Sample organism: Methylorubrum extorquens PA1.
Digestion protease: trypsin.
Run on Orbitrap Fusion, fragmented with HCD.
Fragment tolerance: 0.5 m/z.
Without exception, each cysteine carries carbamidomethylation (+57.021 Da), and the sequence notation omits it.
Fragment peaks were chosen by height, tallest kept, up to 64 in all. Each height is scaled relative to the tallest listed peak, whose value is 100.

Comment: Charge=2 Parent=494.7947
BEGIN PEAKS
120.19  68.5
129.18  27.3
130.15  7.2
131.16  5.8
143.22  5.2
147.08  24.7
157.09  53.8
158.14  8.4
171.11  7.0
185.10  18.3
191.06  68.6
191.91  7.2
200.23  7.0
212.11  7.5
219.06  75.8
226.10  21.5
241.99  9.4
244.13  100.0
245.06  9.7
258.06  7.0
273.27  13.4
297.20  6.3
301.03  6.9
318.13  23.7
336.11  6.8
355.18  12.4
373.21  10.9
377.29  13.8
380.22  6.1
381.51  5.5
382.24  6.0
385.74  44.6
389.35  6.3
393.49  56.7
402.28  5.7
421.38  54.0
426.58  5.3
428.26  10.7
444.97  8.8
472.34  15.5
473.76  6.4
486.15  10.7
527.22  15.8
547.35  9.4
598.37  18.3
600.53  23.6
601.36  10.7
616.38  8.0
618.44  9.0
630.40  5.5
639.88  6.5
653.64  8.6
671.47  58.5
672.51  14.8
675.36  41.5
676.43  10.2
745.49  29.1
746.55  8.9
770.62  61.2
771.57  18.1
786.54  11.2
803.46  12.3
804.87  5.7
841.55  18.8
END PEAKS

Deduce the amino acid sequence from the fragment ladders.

Precursor record: m/z 494.7947 | charge 2+ | neutral mass 987.575 Da.

Stepping through the y ions from the C-terminus, beginning from water plus a proton (19.018):
y1 147.08: +128.06 = K/Q
y2 244.13: +97.05 = P
y3 373.21: +129.08 = E
y4 472.34: +99.13 = V
y5 600.53: +128.19 = K/Q
y6 671.47: +70.94 = A
y7 770.62: +99.15 = V
y8 841.55: +70.93 = A
What remains between the final y ion and the whole peptide (MH+)? 147.03 = F

For the b series, read from the N-terminus and start from a proton (1.007):
b2 219.06: +218.05 = tentatively A + F, or A + M(+15.99), or M + S, order unknown
b3 318.13: +99.07 = V
b4 389.35: +71.22 = A
b6 616.38: +227.03 = tentatively A + R, or K/Q + V, or L/I + N, order unknown
b7 745.49: +129.11 = E
What remains between the final b ion and the whole peptide (MH+, less water)? 225.08 = tentatively K/Q + P, order unknown

Match = FAVAKVEPK, mass (calc.) = 987.575 Da. These steps cannot tell K from Q.

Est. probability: 99%
Assignments:
129.18	y1-H2O
147.08	y1
191.06	a2
219.06	b2
226.10	y2-H2O
244.13	y2
318.13	b3
355.18	y3-H2O
373.21	y3
385.74	y7++
389.35	b4
421.38	y8++
472.34	y4
486.15	p-H2O++
598.37	b6-H2O
600.53	y5
601.36	y5 13C
616.38	b6
671.47	y6
672.51	y6 13C
745.49	b7
746.55	b7 13C
770.62	y7
771.57	y7 13C
841.55	y8